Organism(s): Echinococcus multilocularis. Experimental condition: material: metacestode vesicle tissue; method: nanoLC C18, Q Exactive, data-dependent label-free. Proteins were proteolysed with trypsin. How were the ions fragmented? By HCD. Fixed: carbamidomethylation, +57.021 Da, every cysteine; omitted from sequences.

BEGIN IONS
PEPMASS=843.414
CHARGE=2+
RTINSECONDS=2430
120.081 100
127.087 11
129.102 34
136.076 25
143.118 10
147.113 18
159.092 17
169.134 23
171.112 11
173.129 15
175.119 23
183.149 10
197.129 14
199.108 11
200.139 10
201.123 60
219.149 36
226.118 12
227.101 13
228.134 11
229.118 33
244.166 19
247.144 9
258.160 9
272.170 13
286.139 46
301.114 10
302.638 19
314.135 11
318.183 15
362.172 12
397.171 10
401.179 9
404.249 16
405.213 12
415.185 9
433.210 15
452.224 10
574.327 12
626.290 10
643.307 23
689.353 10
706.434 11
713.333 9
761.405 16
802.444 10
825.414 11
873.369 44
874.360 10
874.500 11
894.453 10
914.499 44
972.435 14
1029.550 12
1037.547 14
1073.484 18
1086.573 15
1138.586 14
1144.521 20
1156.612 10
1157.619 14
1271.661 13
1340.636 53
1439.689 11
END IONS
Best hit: VFDDATYLEEVSGLK 0.99
PTMs: none
Formula: C76H116N16O27
Matched intensity: 27%
Bond coverage: 8 of 14
Protein: Ubiquitin-like modifier-activating enzyme ATG7 (EmuJ_001055800, A0A068YDJ0)
Species: Echinococcus multilocularis
Precursor neutral mass: 1684.813 Da
Peak identities: 147.113 [y1] | 404.249 [y4] | 761.405 [y7] | 874.500 [y8] | 1037.547 [y9] | 1138.586 [y10] | 1439.689 [y13] | 247.144 [b2] | 362.172 [b3] | 129.102 [y1-H2O] | 219.149 [a2] | 120.081 [immonium F] | 136.076 [immonium Y]